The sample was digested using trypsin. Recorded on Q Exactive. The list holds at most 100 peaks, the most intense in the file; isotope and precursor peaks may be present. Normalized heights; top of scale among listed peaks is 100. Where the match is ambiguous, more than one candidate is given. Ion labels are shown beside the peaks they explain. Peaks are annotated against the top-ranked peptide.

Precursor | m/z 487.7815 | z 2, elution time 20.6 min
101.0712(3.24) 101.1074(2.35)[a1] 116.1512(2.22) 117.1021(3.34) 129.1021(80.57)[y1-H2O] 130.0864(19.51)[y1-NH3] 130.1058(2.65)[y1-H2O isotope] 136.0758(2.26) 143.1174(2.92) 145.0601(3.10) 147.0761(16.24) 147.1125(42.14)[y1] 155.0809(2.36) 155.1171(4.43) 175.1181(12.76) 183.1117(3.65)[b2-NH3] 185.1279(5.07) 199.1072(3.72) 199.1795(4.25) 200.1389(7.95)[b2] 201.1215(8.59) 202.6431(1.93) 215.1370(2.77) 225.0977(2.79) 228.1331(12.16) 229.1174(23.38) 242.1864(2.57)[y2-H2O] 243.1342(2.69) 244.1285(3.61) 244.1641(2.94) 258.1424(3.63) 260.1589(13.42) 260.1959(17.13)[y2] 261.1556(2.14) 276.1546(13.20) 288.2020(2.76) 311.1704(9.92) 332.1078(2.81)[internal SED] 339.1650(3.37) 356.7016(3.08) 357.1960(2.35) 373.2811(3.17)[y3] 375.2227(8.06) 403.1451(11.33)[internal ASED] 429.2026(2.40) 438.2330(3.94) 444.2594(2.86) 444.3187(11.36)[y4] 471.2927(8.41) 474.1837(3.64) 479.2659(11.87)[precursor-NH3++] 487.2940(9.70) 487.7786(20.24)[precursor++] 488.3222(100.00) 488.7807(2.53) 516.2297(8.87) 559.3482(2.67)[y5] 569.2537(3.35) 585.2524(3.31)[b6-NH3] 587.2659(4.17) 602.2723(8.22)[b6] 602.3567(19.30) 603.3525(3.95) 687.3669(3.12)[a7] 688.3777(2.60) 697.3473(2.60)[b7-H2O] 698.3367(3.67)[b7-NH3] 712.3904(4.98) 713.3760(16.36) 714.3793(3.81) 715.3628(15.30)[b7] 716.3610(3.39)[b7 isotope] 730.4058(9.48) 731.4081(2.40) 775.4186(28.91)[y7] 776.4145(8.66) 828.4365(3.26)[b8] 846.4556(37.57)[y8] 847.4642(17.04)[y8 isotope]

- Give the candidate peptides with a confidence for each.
  KASEDALLK 0.99

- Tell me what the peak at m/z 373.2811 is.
  The ion at m/z 373.2811 is y3, corresponding to the last 3 residues (LLK), charge 1+.

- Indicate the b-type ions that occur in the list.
  b2, b6, b7 and b8.

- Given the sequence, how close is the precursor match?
  Referenced to the computed m/z of 487.7795, the error is +4.1 ppm.